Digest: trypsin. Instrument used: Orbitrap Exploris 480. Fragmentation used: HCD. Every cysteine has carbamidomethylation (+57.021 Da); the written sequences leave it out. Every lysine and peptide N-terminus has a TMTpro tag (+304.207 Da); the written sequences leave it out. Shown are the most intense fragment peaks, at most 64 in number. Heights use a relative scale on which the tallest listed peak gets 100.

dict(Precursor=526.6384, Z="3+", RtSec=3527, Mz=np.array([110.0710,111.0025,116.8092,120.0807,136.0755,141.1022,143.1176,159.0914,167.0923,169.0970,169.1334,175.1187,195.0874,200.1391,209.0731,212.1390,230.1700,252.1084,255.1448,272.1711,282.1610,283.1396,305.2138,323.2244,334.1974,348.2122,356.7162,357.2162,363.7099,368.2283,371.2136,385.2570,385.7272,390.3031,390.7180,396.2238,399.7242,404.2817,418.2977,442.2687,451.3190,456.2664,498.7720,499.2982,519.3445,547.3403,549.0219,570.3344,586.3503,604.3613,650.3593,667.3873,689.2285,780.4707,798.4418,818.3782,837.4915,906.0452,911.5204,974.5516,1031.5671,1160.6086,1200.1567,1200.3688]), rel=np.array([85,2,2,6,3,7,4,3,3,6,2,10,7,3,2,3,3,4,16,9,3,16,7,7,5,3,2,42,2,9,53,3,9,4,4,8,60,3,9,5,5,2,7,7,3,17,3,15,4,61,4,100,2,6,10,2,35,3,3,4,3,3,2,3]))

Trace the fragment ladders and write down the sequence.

The neutral mass calculated from the precursor m/z 526.6384 and charge 3+ is 1576.893 Da.

y series read C-terminus first; origin at water plus a proton (19.018):
y1 175.1187: +156.1009 = R
y2 272.1711: +97.0524 = P
y3 385.2570: +113.0859 = L/I
y4 499.2982: +114.0412 = N
y5 570.3344: +71.0362 = A
y6 667.3873: +97.0529 = P
y7 780.4707: +113.0834 = L/I
y8 837.4915: +57.0208 = G
y9 974.5516: +137.0601 = H
y10 1031.5671: +57.0155 = G
y11 1160.6086: +129.0415 = E
Last y ion to MH+: 417.29 = L/I with the terminal +304.21

For the b series, read from the N-terminus and start from a proton (1.007):
b1 418.2977: +417.2904 = L/I with the terminal +304.21
b2 547.3403: +129.0426 = E
b3 604.3613: +57.0210 = G
b5 798.4418: +194.0805 = possibly G + H (order not shown)
b6 911.5204: +113.0786 = L/I

The peptide comes out as LEGHGLPANLPR, calculated mass 1576.901 Da. The ladders do not distinguish L from I.

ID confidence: confident, 99%
Interpreted peaks:
| m/z | ion |
|---|---|
| 175.1187 | y1 |
| 272.1711 | y2 |
| 385.2570 | y3 |
| 499.2982 | y4 |
| 570.3344 | y5 |
| 667.3873 | y6 |
| 334.1974 | y6++ |
| 780.4707 | y7 |
| 837.4915 | y8 |
| 974.5516 | y9 |
| 1031.5671 | y10 |
| 1160.6086 | y11 |
| 418.2977 | b1 |
| 547.3403 | b2 |
| 604.3613 | b3 |
| 371.2136 | b4++ |
| 798.4418 | b5 |
| 399.7242 | b5++ |
| 911.5204 | b6 |
| 456.2664 | b6++ |
| 255.1448 | y2-NH3 |
| 368.2283 | y3-NH3 |
| 650.3593 | y6-NH3 |
| 586.3503 | b3-H2O |
| 390.7180 | b5-H2O++ |
| 390.3031 | a1 |
| 519.3445 | a2 |
| 141.1022 | PA-CO internal |
| 167.0923 | GH-CO internal |
| 169.0970 | PA internal |
| 195.0874 | GH internal |
| 252.1084 | GHG internal |
| 283.1396 | PAN internal |
| 396.2238 | LPAN internal |
| 110.0710 | immonium H |
| 305.2138 | cleaved tag |